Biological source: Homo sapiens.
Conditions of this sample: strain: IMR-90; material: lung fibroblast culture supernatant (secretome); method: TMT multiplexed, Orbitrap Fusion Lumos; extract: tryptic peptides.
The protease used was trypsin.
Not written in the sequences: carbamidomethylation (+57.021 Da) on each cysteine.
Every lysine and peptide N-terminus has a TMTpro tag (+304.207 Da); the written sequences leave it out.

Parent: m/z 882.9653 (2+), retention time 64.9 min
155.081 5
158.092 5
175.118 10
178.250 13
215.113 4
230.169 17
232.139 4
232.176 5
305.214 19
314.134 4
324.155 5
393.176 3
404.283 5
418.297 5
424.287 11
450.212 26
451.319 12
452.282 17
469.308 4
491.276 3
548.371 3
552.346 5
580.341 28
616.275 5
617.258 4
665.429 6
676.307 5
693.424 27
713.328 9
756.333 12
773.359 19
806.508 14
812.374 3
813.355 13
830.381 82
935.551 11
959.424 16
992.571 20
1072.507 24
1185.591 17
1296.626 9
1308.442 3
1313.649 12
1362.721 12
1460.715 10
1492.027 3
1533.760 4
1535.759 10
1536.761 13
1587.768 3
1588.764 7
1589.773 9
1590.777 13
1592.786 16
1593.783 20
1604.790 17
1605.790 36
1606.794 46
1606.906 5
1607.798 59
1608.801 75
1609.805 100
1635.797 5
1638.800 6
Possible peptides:
- FQLLEGPPESMGR | very strong
Precursor mass error: -2.3 ppm; Share of listed intensity explained: 43%; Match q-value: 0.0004; Protein match: Rab GDP dissociation inhibitor alpha (GDI1, P31150); Precursor neutral mass: 1763.916 Da; Order not fixed by the main ion series: P8-E9, S10-M11
What each peak is:
155.081 5 internal GP
158.092 5 y1-NH3
175.118 10 y1
178.250 13 n/a
215.113 4 y2-NH3
230.169 17 n/a
232.139 4 y2
232.176 5 n/a
305.214 19 whole tag
314.134 4 internal PES
324.155 5 internal PPE
393.176 3 n/a
404.283 5 n/a
418.297 5 n/a
424.287 11 a1
450.212 26 y4
451.319 12 n/a
452.282 17 b1
469.308 4 n/a
491.276 3 n/a
548.371 3 n/a
552.346 5 a2
580.341 28 b2
616.275 5 n/a
617.258 4 n/a
665.429 6 a3
676.307 5 y6
693.424 27 b3
713.328 9 n/a
756.333 12 y7-NH3
773.359 19 y7
806.508 14 b4
812.374 3 y8-H2O
813.355 13 y8-NH3
830.381 82 y8
935.551 11 b5
959.424 16 y9
992.571 20 b6
1072.507 24 y10
1185.591 17 y11
1296.626 9 y12-NH3
1308.442 3 n/a
1313.649 12 y12
1362.721 12 n/a
1460.715 10 n/a
1492.027 3 n/a
1533.760 4 n/a
1535.759 10 n/a
1536.761 13 n/a
1587.768 3 n/a
1588.764 7 n/a
1589.773 9 n/a
1590.777 13 n/a
1592.786 16 n/a
1593.783 20 n/a
1604.790 17 n/a
1605.790 36 n/a
1606.794 46 n/a
1606.906 5 n/a
1607.798 59 n/a
1608.801 75 n/a
1609.805 100 n/a
1635.797 5 n/a
1638.800 6 n/a